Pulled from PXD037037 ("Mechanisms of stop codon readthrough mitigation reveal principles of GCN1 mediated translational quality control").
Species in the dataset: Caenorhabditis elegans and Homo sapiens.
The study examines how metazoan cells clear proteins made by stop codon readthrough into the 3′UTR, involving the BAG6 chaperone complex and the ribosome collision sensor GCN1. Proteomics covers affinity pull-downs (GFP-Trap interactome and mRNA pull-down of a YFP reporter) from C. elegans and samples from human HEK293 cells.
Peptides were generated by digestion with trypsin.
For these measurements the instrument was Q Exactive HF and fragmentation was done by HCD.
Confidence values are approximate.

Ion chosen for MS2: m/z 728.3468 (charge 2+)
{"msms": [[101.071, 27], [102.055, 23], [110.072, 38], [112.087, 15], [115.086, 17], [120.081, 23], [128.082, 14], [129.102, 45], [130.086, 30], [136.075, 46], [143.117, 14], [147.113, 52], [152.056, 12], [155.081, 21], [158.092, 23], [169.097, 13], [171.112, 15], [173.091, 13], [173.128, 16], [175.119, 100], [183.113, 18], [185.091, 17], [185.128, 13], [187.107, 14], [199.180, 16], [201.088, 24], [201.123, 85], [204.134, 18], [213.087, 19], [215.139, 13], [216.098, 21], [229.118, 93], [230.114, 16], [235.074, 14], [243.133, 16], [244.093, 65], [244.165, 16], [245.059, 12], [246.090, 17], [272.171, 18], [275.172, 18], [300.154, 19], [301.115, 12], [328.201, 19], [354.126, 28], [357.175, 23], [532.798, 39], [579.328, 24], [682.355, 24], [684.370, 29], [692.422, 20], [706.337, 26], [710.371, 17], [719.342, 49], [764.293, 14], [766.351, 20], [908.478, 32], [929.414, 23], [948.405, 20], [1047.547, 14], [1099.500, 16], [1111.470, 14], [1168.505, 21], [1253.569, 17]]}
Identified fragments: nothing assigned
Peptide call: unknown